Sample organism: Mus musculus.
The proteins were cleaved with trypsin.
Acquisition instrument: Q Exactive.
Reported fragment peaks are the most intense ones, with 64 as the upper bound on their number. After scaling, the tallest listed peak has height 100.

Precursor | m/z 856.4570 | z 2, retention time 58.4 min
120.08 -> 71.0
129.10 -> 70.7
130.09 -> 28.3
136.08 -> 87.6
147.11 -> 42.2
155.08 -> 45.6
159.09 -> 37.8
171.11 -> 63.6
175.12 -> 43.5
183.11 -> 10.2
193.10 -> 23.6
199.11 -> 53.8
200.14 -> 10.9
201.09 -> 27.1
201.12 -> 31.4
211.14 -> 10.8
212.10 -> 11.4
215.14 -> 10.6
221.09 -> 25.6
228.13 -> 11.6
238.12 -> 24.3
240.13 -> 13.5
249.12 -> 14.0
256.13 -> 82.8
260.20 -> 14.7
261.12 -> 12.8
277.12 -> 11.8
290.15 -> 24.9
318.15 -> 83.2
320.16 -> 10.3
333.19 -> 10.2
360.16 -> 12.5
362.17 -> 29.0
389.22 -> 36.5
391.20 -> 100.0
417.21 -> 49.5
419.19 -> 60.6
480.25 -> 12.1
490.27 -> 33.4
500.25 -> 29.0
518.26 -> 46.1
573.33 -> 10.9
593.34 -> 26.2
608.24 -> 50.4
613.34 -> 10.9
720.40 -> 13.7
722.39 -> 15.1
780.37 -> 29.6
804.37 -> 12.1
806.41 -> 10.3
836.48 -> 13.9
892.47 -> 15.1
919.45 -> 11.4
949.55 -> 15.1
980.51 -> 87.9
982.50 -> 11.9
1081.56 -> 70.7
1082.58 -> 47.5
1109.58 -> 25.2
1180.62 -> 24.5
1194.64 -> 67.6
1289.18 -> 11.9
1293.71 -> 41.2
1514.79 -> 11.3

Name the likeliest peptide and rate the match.
TPGYVITPYTMDLLK, probability 99%

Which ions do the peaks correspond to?
y1-18	129.10
y1-17	130.09
imm Y	136.08
y1	147.11
internal-PG	155.08
a2	171.11
internal-GY-28	193.10
b2	199.11
internal-IT	215.14
internal-GY	221.09
a3	228.13
b3-18	238.12
b3	256.13
y2	260.20
internal-PY	261.12
internal-PGY	318.15
internal-GYV	320.16
internal-MDL	360.16
internal-TPY	362.17
a4	391.20
internal-PGYV	417.21
b4	419.19
a5	490.27
b5-18	500.25
b5	518.26
internal-PYTMD	608.24
b6-18	613.34
y6	720.40
y8	980.51
y9	1081.56
y10	1194.64
y11	1293.71

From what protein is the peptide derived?
Glutamine--tRNA ligase (Qars1, Q8BML9), residues 240 to 254.